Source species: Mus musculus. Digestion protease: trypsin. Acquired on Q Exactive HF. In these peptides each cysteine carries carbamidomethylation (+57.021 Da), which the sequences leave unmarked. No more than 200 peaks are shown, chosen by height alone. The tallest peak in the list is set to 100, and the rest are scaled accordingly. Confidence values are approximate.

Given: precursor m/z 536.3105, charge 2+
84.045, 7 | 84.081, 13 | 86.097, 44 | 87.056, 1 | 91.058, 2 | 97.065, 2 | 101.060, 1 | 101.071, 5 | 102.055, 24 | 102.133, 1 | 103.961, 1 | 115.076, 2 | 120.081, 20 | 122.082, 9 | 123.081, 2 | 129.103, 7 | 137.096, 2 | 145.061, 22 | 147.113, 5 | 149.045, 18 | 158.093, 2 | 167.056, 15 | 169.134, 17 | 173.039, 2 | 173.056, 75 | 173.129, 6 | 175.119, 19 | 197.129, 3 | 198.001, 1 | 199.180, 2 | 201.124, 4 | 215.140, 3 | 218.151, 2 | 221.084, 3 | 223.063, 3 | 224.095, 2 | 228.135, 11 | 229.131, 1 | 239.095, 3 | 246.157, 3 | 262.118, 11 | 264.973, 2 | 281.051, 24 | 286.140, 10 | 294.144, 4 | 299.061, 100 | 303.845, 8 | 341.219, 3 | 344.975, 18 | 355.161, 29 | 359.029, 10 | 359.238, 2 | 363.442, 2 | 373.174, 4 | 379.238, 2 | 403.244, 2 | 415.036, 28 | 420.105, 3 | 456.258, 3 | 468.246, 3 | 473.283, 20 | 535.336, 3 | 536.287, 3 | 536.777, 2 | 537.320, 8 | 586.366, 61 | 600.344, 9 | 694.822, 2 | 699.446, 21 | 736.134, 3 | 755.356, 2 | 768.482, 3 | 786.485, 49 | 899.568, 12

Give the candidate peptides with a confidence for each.
* [Carbamyl]-EISILNIAR 90%

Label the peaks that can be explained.
E-H2O immonium (84.045), L/I immonium (86.097), N immonium (87.056), E immonium (102.055), a1 (145.061), y1-NH3 (158.093), b1 (173.056), int(IS-CO) (173.129), y1 (175.119), int(IS) (201.124), int(LN) (228.135), y2-NH3 (229.131), y2 (246.157), b2 (286.140), int(ILN) (341.219), b3-H2O (355.161), y3 (359.238), b3 (373.174), y4-NH3 (456.258), b4-H2O (468.246), y4 (473.283), y5 (586.366), y6 (699.446), y7 (786.485), y8 (899.568)

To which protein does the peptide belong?
Titin (Ttn, A2ASS6), residues 33084 to 33092.